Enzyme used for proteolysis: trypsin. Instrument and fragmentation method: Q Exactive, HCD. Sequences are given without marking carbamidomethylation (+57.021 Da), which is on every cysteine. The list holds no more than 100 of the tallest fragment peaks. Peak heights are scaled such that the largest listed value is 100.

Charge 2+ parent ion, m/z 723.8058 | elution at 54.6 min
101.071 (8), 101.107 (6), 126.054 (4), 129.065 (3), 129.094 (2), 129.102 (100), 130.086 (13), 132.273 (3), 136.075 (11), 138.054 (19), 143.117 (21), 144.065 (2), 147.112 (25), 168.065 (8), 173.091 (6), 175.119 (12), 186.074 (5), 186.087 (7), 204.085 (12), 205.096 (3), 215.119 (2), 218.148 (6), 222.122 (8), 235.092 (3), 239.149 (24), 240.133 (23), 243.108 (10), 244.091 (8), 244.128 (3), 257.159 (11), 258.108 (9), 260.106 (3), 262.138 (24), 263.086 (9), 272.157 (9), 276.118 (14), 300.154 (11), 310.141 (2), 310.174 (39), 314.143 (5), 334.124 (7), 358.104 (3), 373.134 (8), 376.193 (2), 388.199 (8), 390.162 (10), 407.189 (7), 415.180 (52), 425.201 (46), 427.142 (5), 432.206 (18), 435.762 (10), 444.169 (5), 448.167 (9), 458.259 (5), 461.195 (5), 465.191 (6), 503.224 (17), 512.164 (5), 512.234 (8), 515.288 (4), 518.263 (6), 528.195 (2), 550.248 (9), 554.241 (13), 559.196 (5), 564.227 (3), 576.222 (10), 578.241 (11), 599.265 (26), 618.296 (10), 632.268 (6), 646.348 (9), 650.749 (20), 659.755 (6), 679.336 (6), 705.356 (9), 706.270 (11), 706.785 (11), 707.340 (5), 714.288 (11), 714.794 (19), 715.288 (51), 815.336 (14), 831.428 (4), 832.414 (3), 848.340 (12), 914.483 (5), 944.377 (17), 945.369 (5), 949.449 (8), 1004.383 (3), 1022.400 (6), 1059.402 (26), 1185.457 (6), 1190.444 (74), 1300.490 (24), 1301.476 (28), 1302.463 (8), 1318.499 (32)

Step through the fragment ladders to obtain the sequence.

The precursor m/z of 723.8058 at charge 2+ translates to a neutral mass of 1445.597 Da.

With water plus a proton (19.018) as the starting point, the y ladder from the C-terminus reads:
y1 147.112: +128.094 = K
y2 262.138: +115.026 = D
y3 425.201: +163.063 = Y
y4 512.234: +87.033 = S
y5 599.265: +87.031 = S
y6 714.288: +115.023 = D
y7 815.336: +101.048 = T
y8 944.377: +129.041 = E
y9 1059.402: +115.025 = D
y10 1190.444: +131.042 = M
y11 1318.499: +128.055 = Q
MH+ minus the last y ion: 128.11 = K

b ladder, read from the N-terminal end, beginning with a proton (1.007):
b2 257.159: +256.152 = a gap that may be K + Q (this step gives no order)
b3 388.199: +131.040 = M
b4 503.224: +115.025 = D
b5 632.268: +129.044 = E
b7 848.340: +216.072 = a gap that may be D + T, or E + S (this step gives no order)
b9 1022.400: +174.060 = a gap consistent with S + S
b10 1185.457: +163.057 = Y
b11 1300.490: +115.033 = D
Step from the final b ion to the whole peptide (MH+ - H2O): 128.10 = K

So the match is KQMDETDSSYDK, and its mass works out to 1445.598 Da.

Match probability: 0.99
Interpreted peaks: {"Q immonium": 101.071, "a(1)+": 101.107, "y(1)-H2O+": 129.102, "y(1)-NH3+": 130.086, "Y immonium": 136.075, "y(1)+": 147.112, "b(2)-H2O+": 239.149, "b(2)-NH3+": 240.133, "y(2)-H2O+": 244.128, "b(2)+": 257.159, "internal QM": 260.106, "y(2)+": 262.138, "b(3)+": 388.199, "y(3)-H2O+": 407.189, "y(3)+": 425.201, "b(4)+": 503.224, "y(4)+": 512.234, "y(5)+": 599.265, "b(5)+": 632.268, "b(11)++": 650.749, "y(11)++": 659.755, "y(6)+": 714.288, "precursor-H2O++": 714.794, "precursor-NH3++": 715.288, "y(7)+": 815.336, "b(7)+": 848.340, "y(8)+": 944.377, "b(9)+": 1022.400, "y(9)+": 1059.402, "b(10)+": 1185.457, "y(10)+": 1190.444, "b(11)+": 1300.490, "y(11)-NH3+": 1301.476, "y(11)+": 1318.499}